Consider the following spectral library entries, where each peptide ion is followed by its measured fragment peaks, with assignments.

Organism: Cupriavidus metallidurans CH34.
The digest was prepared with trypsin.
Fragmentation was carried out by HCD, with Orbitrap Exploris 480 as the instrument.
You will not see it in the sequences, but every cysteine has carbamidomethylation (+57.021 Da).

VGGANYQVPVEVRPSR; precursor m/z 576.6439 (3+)
157.097 24 (b(2))
158.091 5 (y(1)-NH3)
169.097 18
169.133 8 (int VP-CO)
175.119 18 (y(1))
181.097 6
183.113 11
186.087 17 (int AN)
197.128 5 (int VP)
200.139 17 (int QV-CO)
209.091 5
214.118 39 (b(3))
228.134 7 (int QV)
243.108 7 (int GAN)
250.118 11 (int NY-CO)
255.108 5
257.160 14 (a(4))
278.113 8 (int NY)
285.155 6 (b(4))
292.129 19 (int YQ)
300.130 8 (int GGAN)
307.690 20 (y(5)²⁺)
326.173 4 (int PVE)
349.150 4 (int ANY)
354.177 17
359.204 13 (y(3))
382.172 14 (b(5)-NH3)
389.143 4
399.200 3 (b(5))
406.171 14 (int NYQ)
418.170 6
446.162 4
461.760 11 (y(8)-NH3²⁺)
463.193 6
470.271 100 (y(8)²⁺)
517.242 7
519.806 57 (y(9)²⁺)
574.830 8 (y(10)-H2O²⁺)
583.835 51 (y(10)²⁺)
588.826 4
597.345 4 (y(5)-NH3)
614.372 10 (y(5))
647.846 3
665.366 45 (y(11)²⁺)
670.357 7
673.293 3 (b(7)-NH3)
705.365 4
713.874 8 (y(12)-NH3²⁺)
722.388 35 (y(12)²⁺)
726.387 7 (y(6)-NH3)
727.873 5
757.907 6 (y(13)²⁺)
783.435 14
786.418 14 (y(14)²⁺)
806.416 10 (y(15)-NH3²⁺)
814.928 54 (y(15)²⁺)
825.458 4 (y(7)-NH3)
879.507 5
897.513 5
922.510 33 (y(8)-NH3)
939.536 41 (y(8))
1021.578 5 (y(9)-NH3)
1038.602 6 (y(9))
1149.638 3 (y(10)-NH3)
Confidence in the match: 0.99

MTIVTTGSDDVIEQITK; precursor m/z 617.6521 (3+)
160.080 21
171.076 10
175.121 55
185.092 13
185.165 18
187.109 19
187.143 47
197.128 17
199.181 16
201.087 14
201.124 26
203.103 10
205.101 20 (a(2))
213.163 10
215.084 24 (b(2)-H2O)
215.138 44
229.119 13
233.095 17 (b(2))
233.166 11
240.098 17
242.150 10
243.135 14
248.160 43 (y(2))
258.112 14
261.155 11
262.153 32
272.073 10
305.835 10
310.213 34
328.169 40 (b(3)-H2O)
346.182 26 (b(3))
361.245 19 (y(3))
367.126 10
371.194 46 (int IEQ)
373.165 11
389.250 10
400.225 13
417.251 18
489.307 19 (y(4))
531.291 36
546.299 11 (b(5))
577.210 19
600.332 19 (y(5)-H2O)
615.276 10
629.332 11 (b(6)-H2O)
646.316 28
731.429 100 (y(6))
747.369 25
830.504 11 (y(7))
956.445 10
Confidence in the match: 0.99

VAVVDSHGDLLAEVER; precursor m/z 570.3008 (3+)
157.133 100
157.150 6
171.113 48 (b(2))
171.150 7
175.119 25 (y(1))
181.096 6
185.128 38
199.108 7
199.181 11
201.124 27
204.134 16
215.139 7
225.098 13
229.119 16
251.102 34
260.197 6
270.109 7
270.183 10 (b(3))
279.098 18
291.165 24
314.172 6 (int VVD)
383.196 6 (b(8)²⁺)
394.125 19
403.231 13 (y(3))
404.242 6
473.294 7
479.261 14
480.742 6
532.275 7 (y(4))
548.204 6
566.327 8
566.819 6
592.350 7
602.350 36
603.344 38
604.335 14
611.251 6
613.318 12 (y(11)²⁺)
647.860 7
648.359 8
670.824 17 (y(12)²⁺)
705.371 8
705.872 16
716.392 14 (y(6))
718.348 9
720.359 18 (y(13)²⁺)
730.444 10
731.447 11
769.897 15 (y(14)²⁺)
805.914 9
823.412 10
829.480 15 (y(7))
844.535 10
944.521 14 (y(8))
945.552 13
946.585 8
1001.527 56 (y(9))
1016.621 7
1131.643 8
1132.646 8
1138.584 9 (y(10))
1139.571 6
1225.619 7 (y(11))
1340.647 10 (y(12))
Confidence in the match: 0.99